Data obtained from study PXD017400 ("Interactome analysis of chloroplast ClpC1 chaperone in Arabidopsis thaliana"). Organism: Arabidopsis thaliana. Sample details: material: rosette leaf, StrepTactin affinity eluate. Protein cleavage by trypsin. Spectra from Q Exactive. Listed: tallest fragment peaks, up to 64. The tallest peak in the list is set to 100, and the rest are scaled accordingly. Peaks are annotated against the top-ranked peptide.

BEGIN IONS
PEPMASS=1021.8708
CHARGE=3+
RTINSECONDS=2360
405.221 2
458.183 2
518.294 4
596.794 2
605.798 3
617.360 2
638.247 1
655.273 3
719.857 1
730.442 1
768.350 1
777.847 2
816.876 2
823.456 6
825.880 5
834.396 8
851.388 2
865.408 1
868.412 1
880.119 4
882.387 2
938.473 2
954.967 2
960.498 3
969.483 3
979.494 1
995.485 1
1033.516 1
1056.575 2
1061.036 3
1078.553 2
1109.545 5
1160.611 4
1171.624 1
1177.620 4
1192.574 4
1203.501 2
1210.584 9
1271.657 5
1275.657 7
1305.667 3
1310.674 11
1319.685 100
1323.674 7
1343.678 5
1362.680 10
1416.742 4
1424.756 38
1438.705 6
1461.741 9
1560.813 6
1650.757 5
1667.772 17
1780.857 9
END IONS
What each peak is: 518.294 y5, 617.360 y6 +V, 730.442 y7 +I, 960.498 y9 +DD, 1160.611 y11 +SL, 1275.657 y12 +D, 1362.680 y13 +S, 1461.741 y14 +V, 1560.813 y15 +V, 1319.685 y25++, 1424.756 y27++ +PI, 1056.575 y10-NH3, 1310.674 y25-H2O++, 655.273 internal PAENNE
Best hit: SQPIPAENNEPVKVVVSDSLDDIVLNSGK
Confidence in the match: fairly confident, 90%
Not ruled out: n/a
Modified residues: none
Molecular formula: C132H219N35O48
Calculated mass: 3062.5772 Da
Backbone bonds with an ion: 11 of 28
Precursor neutral mass: 3062.591 Da
Residues the ladder does not order: S1-Q2, P3-I4, P5-V14, S19-L20, L25-K29